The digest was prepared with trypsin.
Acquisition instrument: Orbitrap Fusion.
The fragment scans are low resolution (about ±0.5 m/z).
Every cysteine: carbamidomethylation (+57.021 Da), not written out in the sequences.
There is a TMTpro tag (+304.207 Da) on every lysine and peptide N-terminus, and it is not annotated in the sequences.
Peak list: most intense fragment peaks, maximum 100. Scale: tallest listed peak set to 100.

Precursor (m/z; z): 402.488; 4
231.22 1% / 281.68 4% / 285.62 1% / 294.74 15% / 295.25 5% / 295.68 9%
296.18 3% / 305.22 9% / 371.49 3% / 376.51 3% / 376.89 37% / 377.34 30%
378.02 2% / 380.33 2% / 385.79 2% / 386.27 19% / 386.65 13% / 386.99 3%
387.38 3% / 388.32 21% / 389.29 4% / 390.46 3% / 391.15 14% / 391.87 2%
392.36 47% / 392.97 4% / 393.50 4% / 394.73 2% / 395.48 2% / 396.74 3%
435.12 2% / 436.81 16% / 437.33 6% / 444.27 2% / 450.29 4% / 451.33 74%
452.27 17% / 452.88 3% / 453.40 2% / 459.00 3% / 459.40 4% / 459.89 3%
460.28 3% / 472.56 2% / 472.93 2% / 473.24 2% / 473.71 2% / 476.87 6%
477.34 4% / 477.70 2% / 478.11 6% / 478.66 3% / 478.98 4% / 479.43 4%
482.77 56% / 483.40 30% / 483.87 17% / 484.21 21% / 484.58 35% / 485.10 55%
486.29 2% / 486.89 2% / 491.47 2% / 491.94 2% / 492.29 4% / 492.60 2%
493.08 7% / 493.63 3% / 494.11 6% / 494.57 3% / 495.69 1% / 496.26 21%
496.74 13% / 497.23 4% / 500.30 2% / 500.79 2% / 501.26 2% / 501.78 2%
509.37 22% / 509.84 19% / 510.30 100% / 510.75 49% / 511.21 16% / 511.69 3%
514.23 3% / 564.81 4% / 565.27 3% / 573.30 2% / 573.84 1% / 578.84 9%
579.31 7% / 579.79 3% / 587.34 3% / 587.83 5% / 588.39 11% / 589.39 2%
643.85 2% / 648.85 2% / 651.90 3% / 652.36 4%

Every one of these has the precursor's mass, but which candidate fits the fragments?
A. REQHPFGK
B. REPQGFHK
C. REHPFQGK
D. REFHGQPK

B
b and y ion matches: 10 for A, 13 for B, 9 for C and 8 for D.

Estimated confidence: 99%
Fragment annotation: y1 +K = 451.33, y2 +H = 588.39, y2++ = 294.74, y6++ = 509.37, b5++ = 436.81, b6++ +F = 510.30, b7++ +H = 578.84, y1 isotope = 452.27, y2 isotope = 589.39